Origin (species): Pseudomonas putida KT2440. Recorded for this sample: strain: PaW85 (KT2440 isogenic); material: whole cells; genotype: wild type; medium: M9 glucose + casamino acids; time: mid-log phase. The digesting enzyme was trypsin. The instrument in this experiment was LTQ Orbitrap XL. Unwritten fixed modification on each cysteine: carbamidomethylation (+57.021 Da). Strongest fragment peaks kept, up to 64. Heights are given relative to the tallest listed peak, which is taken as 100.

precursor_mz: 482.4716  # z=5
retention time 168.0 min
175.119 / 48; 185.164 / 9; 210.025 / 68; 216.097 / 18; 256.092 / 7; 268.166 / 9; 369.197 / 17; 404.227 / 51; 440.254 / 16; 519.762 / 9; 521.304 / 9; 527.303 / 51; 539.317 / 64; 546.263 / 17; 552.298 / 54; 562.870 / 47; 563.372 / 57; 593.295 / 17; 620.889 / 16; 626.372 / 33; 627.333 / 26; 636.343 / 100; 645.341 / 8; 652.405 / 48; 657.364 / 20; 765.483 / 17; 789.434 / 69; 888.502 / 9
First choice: TPGLAVILVGTDPASQVYVSHKR
P(correct): 99%
Not ruled out: -
Modifications: none
Molecular formula: C108H178N30O32
Calculated mass: 2407.3223 Da
Error: -0.3 ppm
Share of listed intensity explained: 62%
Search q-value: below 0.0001
Protein: Bifunctional protein FolD 2 (folD2, Q88KM5)
Position in protein: 33-55
Observed mass: 2407.322 Da
Peaks accounted for:
175.119 / 48 "y1+"; 185.164 / 9 "?"; 210.025 / 68 "?"; 216.097 / 18 "int SQ"; 256.092 / 7 "?"; 268.166 / 9 "int PGL"; 369.197 / 17 "?"; 404.227 / 51 "?"; 440.254 / 16 "b5+"; 519.762 / 9 "?"; 521.304 / 9 "b6-H2O+"; 527.303 / 51 "y4+"; 539.317 / 64 "b6+"; 546.263 / 17 "?"; 552.298 / 54 "y9++"; 562.870 / 47 "?"; 563.372 / 57 "?"; 593.295 / 17 "?"; 620.889 / 16 "?"; 626.372 / 33 "y5+"; 627.333 / 26 "y11-H2O++"; 636.343 / 100 "y11++"; 645.341 / 8 "?"; 652.405 / 48 "b7+"; 657.364 / 20 "?"; 765.483 / 17 "b8+"; 789.434 / 69 "y6+"; 888.502 / 9 "y7+"